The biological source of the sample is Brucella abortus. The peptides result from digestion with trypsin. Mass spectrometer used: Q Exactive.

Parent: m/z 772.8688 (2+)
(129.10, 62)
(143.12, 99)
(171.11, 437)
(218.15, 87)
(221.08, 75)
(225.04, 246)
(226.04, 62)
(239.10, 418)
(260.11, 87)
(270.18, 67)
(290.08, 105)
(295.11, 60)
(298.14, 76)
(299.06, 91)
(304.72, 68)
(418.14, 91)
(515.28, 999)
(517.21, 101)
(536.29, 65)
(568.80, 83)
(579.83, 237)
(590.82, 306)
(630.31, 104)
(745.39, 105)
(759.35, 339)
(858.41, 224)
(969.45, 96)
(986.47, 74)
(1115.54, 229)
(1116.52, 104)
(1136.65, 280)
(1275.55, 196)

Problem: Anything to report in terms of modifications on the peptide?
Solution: Yes, it carries carbamidomethylation on C4.

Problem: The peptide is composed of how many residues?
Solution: Residues: 14.

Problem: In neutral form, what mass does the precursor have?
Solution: 1543.723 Da = 2 × (m/z − 1.00728).

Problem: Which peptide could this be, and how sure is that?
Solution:
1. VAVC[Carbamidomethyl]EQVEDPAEAK (confidence 0.99)

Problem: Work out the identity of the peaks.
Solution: 129.10 = y1-H2O | 143.12 = a2 | 171.11 = b2 | 218.15 = y2 | 260.11 = internal-VC[Carbamidomethyl] | 270.18 = b3 | 290.08 = internal-C[Carbamidomethyl]E | 298.14 = internal-PAE | 418.14 = internal-C[Carbamidomethyl]EQ | 515.28 = y5 | 517.21 = internal-VC[Carbamidomethyl]EQ | 630.31 = y6 | 759.35 = y7 | 858.41 = y8 | 969.45 = y9-NH3 | 986.47 = y9 | 1115.54 = y10 | 1275.55 = y11

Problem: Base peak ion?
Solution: The signal at m/z 515.28 corresponds to y5, namely the last 5 residues (PAEAK), charge 1+.

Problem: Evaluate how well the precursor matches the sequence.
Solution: The calculated m/z comes out at 772.8667, for an error of +2.7 ppm.

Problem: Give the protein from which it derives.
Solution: DNA mismatch repair protein MutS (mutS, Q57FM9), residues 104 to 117.

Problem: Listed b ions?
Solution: b2 and b3.